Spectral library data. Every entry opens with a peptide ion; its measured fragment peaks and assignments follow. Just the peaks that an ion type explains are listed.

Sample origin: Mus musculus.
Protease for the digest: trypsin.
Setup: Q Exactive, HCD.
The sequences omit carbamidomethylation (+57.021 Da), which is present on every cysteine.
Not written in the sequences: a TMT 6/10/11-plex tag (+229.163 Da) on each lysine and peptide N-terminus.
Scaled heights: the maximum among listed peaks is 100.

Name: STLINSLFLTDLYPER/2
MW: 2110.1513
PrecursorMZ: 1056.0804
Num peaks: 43
112.087 9 Imm-R-NH3
120.080 20 Imm-F
136.075 12 Imm-Y
158.092 8 y1-NH3
175.118 85 y1
199.107 10 internal-PE-CO
227.101 21 internal-PE
230.169 87 whole tag
261.158 7 internal-LF
289.206 20 a1
315.164 7 internal-INS
317.201 43 b1
330.164 7 internal-LTD
384.186 52 y3-NH3
390.253 20 a2
400.237 12 b2-H2O
401.212 39 y3
418.248 69 b2
503.337 30 a3
513.321 9 b3-H2O
531.331 74 b3
547.248 8 y4-NH3
564.275 14 y4
616.420 9 a4
644.415 36 b4
677.358 100 y5
758.457 23 b5
792.385 7 y6
827.478 9 b6-H2O
845.489 24 b6
940.562 7 b7-H2O
958.572 20 b7
1006.515 7 y8
1047.573 7 parent-NH3++
1105.640 13 b8
1153.582 8 y9
1154.586 8 y9 isotope
1353.699 6 y11
1354.701 9 y11 isotope
1434.806 6 b11
1435.800 10 b11 isotope
1467.740 12 y12
1580.826 7 y13
Estimated confidence: confident

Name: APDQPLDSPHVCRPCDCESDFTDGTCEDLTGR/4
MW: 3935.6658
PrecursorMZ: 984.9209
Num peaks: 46
101.071 8 Imm-Q
110.071 14 Imm-H
120.081 38 Imm-F
133.043 7 Imm-C(cam)
158.092 7 y1-NH3
175.118 13 y1
183.149 13 internal-PL-CO
207.123 12 internal-PH-CO
211.143 6 internal-PL
213.086 5 internal-PD
230.169 29 whole tag
232.140 13 y2
235.118 19 internal-PH
237.134 6 internal-HV
262.085 5 internal-TC
273.211 20 a1
290.079 5 internal-CE
301.206 54 b1
326.170 30 internal-PLD
333.187 15 y3
341.144 11 internal-PDQ
405.106 6 internal-DCE
413.202 5 internal-PLDS
446.271 45 y4
513.285 79 b3
561.297 21 y5
613.349 7 a4
641.344 100 b4
644.328 12 b10++
666.307 5 internal-PDQPLD
690.339 14 y6
850.368 26 y7
851.479 5 b6
856.035 13 b20+++
856.368 27 b20+++ isotope
951.417 8 y8
966.506 33 b7
990.427 5 y9-H2O
1008.438 52 y9
1035.530 5 b8-H2O
1053.538 13 b8
1123.465 24 y10
1224.511 17 y11
1283.550 5 b20++
1284.049 11 b20++ isotope
1371.581 11 y12
Estimated confidence: confident

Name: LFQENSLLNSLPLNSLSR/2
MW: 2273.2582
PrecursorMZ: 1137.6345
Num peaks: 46
112.087 5 Imm-R-NH3
120.081 5 Imm-F
158.092 5 y1-NH3
175.118 24 y1
183.149 6 internal-LP-CO
202.082 6 internal-NS
211.143 7 internal-LP
230.169 100 whole tag
245.124 5 y2-NH3
262.150 7 y2
297.155 5 internal-NSL-H2O
315.165 6 internal-NSL
315.258 37 a1
325.186 11 internal-PLN
343.253 63 b1
375.234 4 y3
412.218 7 internal-NSLP
462.266 7 y4
462.326 9 a2
490.321 31 b2
559.282 5 y5-NH3
576.309 6 y5
590.385 8 a3
618.379 21 b3
719.427 8 a4
747.421 17 b4
769.418 9 y7-NH3
786.444 33 y7
861.464 12 b5
899.528 5 y8
920.502 5 a6
948.496 16 b6
986.560 8 y9
1061.579 13 b7
1100.602 11 y10
1129.128 8 parent-NH3++
1174.663 8 b8
1175.666 8 b8 isotope
1213.686 10 y11
1288.706 6 b9
1289.708 7 b9 isotope
1375.737 5 b10
1376.743 7 b10 isotope
1413.801 6 y13
1414.805 8 y13 isotope
1527.844 6 y14
Estimated confidence: confident